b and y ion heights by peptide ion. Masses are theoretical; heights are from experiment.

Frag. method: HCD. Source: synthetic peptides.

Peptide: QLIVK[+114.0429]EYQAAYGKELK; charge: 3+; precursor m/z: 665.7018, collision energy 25
147.11 12 y1;
242.15 23 b2;
260.20 20 y2;
355.23 9 b3;
389.24 6 y3;
404.73 7 y7^2;
440.25 8 y8^2;
504.28 7 y9^2;
574.36 22 y5;
585.81 20 y10^2;
650.33 27 y11^2;
737.42 33 y6;
771.40 88 y12^2;
808.46 44 y7;
820.94 90 y13^2;
868.45 9 b14^2;
877.48 100 y14^2;
879.49 47 y8;
934.02 12 y15^2;
1007.55 11 y9;
1170.62 6 y10;
1299.66 5 y11

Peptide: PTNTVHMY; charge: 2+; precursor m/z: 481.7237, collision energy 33
182.08 26 y1;
199.11 26 b2;
313.12 22 y2;
313.15 8 b3;
325.67 63 b6^2;
382.67 1 y6^2;
391.19 6 b7^2;
414.20 22 b4;
450.18 100 y3;
513.27 24 b5;
549.25 11 y4;
650.33 34 b6;
764.34 27 y6;
781.37 2 b7;
865.39 42 y7

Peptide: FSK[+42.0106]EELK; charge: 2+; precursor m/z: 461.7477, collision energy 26
147.11 28 y1;
235.11 19 b2;
260.20 19 y2;
344.70 9 y5^2;
388.21 13 y6^2;
389.24 5 y3;
405.21 2 b3;
518.28 18 y4;
534.26 3 b4;
663.30 3 b5;
688.39 63 y5;
775.42 100 y6

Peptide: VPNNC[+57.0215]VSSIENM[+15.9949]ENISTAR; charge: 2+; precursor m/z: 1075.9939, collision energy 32
175.12 32 y1;
197.13 20 b2;
246.16 22 y2;
311.17 19 b3;
347.20 25 y3;
425.21 46 b4;
434.24 100 y4;
547.32 29 y5;
585.24 88 b5;
661.36 44 y6;
684.31 32 b6;
771.35 10 b7;
790.41 25 y7;
937.44 17 y8;
971.46 7 b9;
977.93 5 y17^2;
1026.46 44 y18^2;
1051.48 51 y9;
1100.50 12 b10;
1180.53 80 y10;
1293.61 27 y11;
1380.64 41 y12;
1467.67 100 y13;
1566.74 24 y14;
1726.77 10 y15;
1840.82 10 y16;
1954.86 8 y17

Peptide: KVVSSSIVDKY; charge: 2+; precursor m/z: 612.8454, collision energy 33
182.08 13 y1;
228.17 26 b2;
310.18 44 y2;
327.24 23 b3;
414.27 8 b4;
425.20 36 y3;
501.30 8 b5;
524.27 26 y4;
588.34 15 b6;
637.36 5 y5;
701.42 41 b7;
724.39 10 y6;
800.49 33 b8;
811.42 15 y7;
898.45 54 y8;
915.51 46 b9;
997.52 100 y9;
1043.61 5 b10;
1096.59 33 y10

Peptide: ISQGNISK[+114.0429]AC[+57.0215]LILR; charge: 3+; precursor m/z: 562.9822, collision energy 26
175.12 21 y1;
201.12 37 b2;
201.15 2 y3^2;
288.20 24 y2;
329.18 3 b3;
337.70 7 y5^2;
373.22 2 y6^2;
386.20 2 b4;
401.29 31 y3;
494.29 16 y7^2;
500.25 16 b5;
507.27 3 b9^2;
514.37 36 y4;
537.81 28 y8^2;
587.29 5 b10^2;
594.35 9 y9^2;
613.33 13 b6;
651.37 6 y10^2;
674.40 52 y5;
679.88 48 y11^2;
700.36 4 b7;
743.91 23 y12^2;
745.44 75 y6;
787.43 100 y13^2;
987.58 15 y7;
1074.61 28 y8;
1187.69 3 y9;
1358.76 4 y11